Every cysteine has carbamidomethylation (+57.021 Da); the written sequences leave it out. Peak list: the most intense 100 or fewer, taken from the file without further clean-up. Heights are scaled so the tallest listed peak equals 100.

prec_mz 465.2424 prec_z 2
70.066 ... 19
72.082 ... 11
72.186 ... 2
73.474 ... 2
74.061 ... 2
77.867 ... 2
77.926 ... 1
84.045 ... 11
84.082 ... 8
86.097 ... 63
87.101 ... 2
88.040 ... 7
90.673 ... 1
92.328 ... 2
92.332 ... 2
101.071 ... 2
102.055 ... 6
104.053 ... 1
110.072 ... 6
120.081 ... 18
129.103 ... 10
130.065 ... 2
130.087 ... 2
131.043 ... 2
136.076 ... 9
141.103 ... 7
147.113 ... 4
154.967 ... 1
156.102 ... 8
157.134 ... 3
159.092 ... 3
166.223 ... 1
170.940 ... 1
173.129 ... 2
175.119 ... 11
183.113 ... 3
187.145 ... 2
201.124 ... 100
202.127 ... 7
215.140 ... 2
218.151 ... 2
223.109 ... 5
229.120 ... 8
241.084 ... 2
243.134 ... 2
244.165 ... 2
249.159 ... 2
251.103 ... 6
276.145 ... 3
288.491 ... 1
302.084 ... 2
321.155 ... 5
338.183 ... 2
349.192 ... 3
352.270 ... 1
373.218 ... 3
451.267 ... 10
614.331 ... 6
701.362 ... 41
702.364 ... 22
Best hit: DISYLYR 0.95
Modified residues: none
Elemental formula: C43H64N10O13
Precursor error: +5.2 ppm
Share of listed intensity explained: 63%
Backbone bonds with an ion: 5 of 6
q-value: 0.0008
Taxon: Mus musculus
Explained peaks:
86.097  imm L/I
87.101  imm L/I isotope
88.040  a1
136.076  imm Y
175.119  y1
201.124  a2
202.127  a2 isotope
223.109  internal SY-CO
229.120  b2
251.103  internal SY
321.155  y2-NH3
338.183  y2
451.267  y3
614.331  y4
701.362  y5
702.364  y5 isotope

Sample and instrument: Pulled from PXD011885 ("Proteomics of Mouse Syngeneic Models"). Derived from Mus musculus. Experimental condition: strain: RENCA; tumor type: renal cancer; extract: membrane-enriched fraction. Proteins were cut into peptides with trypsin. Spectra were recorded on Q Exactive using HCD fragmentation.